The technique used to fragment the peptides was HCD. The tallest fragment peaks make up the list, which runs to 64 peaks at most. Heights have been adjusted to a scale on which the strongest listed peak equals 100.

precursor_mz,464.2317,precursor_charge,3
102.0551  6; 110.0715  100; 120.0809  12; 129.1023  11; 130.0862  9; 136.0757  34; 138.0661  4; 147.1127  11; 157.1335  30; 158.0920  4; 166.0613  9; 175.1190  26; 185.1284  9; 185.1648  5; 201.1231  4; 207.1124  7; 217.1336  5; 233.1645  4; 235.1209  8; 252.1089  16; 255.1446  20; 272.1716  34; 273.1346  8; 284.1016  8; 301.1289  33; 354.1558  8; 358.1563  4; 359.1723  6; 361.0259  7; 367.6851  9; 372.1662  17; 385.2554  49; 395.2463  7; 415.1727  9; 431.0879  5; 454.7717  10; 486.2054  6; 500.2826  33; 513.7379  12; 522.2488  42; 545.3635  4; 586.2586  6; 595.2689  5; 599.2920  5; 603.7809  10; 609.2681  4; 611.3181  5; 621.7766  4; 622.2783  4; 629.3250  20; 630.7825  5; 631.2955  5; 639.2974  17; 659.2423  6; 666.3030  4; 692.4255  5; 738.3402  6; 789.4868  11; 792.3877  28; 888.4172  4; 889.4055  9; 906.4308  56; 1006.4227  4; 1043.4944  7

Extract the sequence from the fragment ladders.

In neutral form, the 3+ precursor at m/z 464.2317 has a mass of 1389.673 Da.

y series, C-terminal residue first, counted from water plus a proton (19.018):
y1 175.1190: +156.1012 = R
y2 272.1716: +97.0526 = P
y3 385.2554: +113.0838 = L/I
y4 500.2826: +115.0272 = D
y5 629.3250: +129.0424 = E
y6 792.3877: +163.0627 = Y
y7 906.4308: +114.0431 = N
y8 1043.4944: +137.0636 = H
From the final y ion to the whole peptide (MH+): 347.19 = residues not identified by this step

b-ion series, N-terminus onward, starting at 1.007 (a proton):
b2 185.1284: +184.1211 = a gap that could be A + L/I
b 599.2920: +414.1636 = residues not identified by this step
b 1006.4227: +407.1307 = residues not identified by this step
From the last b ion up to MH+ less water: 366.25 = residues not identified by this step

Given the precursor mass, the b ion at 185.1284 and the y ion at 1043.4944 break bonds that are 163.07 apart: Y

Together the steps give [184.1211]YHNYEDLPR, with each open stretch written as its mass. I and L are not distinguished.

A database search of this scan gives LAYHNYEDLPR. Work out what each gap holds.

184.1211 = LA (calculated 184.121)
The whole peptide comes to 1389.668 Da, against 1389.673 measured.

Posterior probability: 0.99
Peak assignments: 175.1190 [y1 +R]; 272.1716 [y2 +P]; 385.2554 [y3 +L]; 500.2826 [y4 +D]; 629.3250 [y5 +E]; 792.3877 [y6 +Y]; 906.4308 [y7 +N]; 1043.4944 [y8 +H]; 522.2488 [y8^2]; 603.7809 [y9^2 +Y]; 639.2974 [y10^2 +A]; 185.1284 [b2 +LA]; 599.2920 [b5 +YHN]; 1006.4227 [b8 +YED]; 158.0920 [y1-NH3]; 255.1446 [y2-NH3]; 611.3181 [y5-H2O]; 888.4172 [y7-H2O]; 889.4055 [y7-NH3]; 513.7379 [y8-NH3^2]; 595.2689 [y9-NH3^2]; 630.7825 [y10-NH3^2]; 157.1335 [a2]; 252.1089 [internal HN]; 273.1346 [internal YH-CO]; 301.1289 [internal YH]; 372.1662 [internal AYH]; 415.1727 [internal YHN]; 102.0551 [immonium E]; 110.0715 [immonium H]; 136.0757 [immonium Y]